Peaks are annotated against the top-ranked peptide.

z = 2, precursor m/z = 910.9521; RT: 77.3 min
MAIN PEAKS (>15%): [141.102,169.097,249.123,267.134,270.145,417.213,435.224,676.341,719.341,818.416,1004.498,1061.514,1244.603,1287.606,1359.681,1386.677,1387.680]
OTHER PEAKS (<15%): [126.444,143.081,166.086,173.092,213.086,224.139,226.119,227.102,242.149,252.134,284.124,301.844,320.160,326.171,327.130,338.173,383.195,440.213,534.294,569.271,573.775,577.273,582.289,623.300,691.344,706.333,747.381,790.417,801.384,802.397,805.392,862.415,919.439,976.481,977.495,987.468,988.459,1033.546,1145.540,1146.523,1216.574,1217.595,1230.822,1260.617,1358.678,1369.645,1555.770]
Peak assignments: int AP-28 = 141.10; b2 = 143.08; y1 = 166.09; int AP = 169.10; int AT = 173.09; int PD = 213.09; int PE = 227.10; y2-18 = 249.12; int PAT-18 = 252.13; y2 = 267.13; int PAT = 270.15; int APD = 284.12; y3-18 = 320.16; int PEV = 326.17; int PDN = 327.13; y3 = 338.17; int GPEV = 383.20; y4-18 = 417.21; y4 = 435.22; int PDNL = 440.21; y5 = 534.29; int PDNLH = 577.27; b6 = 582.29; int PDNLHV = 676.34; b7 = 719.34; a8 = 790.42; b8-17 = 801.38; b8 = 818.42; b9-17 = 987.47; b9 = 1004.50; b10 = 1061.51; b12 = 1287.61; a13 = 1358.68; a13 13C = 1359.68; b13-17 = 1369.65; b13 = 1386.68; b13 13C = 1387.68
Hits: {"AAPDNLHVWGPEVPATF": "very strong, 99%"}
Modified residues: none
Protein match: VOC domain-containing protein (SMACR_03010, A0A8S8ZFN0)
Residues: 309-325
Organism: Sordaria macrospora
Observed mass: 1819.890 Da
Specificity: one end was not made by the enzyme
Order not shown by the fragments: P3-L6, P11-E12

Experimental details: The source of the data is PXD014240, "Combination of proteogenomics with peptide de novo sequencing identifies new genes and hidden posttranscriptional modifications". The material is from Sordaria macrospora. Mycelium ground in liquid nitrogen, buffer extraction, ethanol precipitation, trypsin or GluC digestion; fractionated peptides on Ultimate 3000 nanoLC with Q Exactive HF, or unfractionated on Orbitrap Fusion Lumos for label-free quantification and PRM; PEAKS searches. Sample conditions: strain: R19027 (wild type); genotype: wild type; genome: PRJNA391581; material: mycelium; time: 7 days; medium: BMM liquid medium; method: trypsin digestion, pH 8. Digestion of the proteins employed trypsin.